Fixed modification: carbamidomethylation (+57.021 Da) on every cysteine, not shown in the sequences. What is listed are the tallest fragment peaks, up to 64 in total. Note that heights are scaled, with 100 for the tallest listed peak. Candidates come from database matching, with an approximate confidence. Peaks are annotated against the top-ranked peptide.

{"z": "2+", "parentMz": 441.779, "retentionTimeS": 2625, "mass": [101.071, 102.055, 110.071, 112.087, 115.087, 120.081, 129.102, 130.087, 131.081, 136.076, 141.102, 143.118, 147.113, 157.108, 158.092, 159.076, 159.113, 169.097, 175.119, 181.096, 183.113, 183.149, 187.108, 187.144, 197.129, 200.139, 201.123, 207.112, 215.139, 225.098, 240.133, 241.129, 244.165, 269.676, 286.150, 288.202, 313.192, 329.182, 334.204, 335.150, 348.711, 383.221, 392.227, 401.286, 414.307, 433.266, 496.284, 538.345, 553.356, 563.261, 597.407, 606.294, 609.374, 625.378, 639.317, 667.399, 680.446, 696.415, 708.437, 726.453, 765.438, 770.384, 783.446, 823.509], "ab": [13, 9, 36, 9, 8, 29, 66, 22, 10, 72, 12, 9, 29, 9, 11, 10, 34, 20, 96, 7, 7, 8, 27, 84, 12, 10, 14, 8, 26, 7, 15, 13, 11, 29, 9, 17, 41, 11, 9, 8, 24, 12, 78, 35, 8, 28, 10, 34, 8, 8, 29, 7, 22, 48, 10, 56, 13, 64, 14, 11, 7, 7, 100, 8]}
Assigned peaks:
ion	m/z
y1	175.119
y5	597.407
y6	726.453
b2	286.150
b4	496.284
b5	609.374
b6	708.437
y1-18	157.108
y1-17	158.092
b4-17^2+	240.133
a6	680.446
prec-17^2+	433.266
imm E	102.055
imm R-17	112.087
Best hit: REPLLVR [0.95]
Modified residues: none
Formula: C39H71N13O10
Theoretical neutral mass: 881.5447 Da
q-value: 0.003
Source protein: 3-hydroxy-3-methylglutaryl-coenzyme A reductase (Hmgcr, Q01237)
Organism: Mus musculus
Precursor neutral mass: 881.543 Da

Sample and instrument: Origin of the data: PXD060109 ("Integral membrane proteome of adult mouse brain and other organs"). organism=Mus musculus. Experimental condition: genotype: wild type; material: intestine; extract: integral membrane fraction (carbonate-extracted); time: adult. Cleaved with trypsin.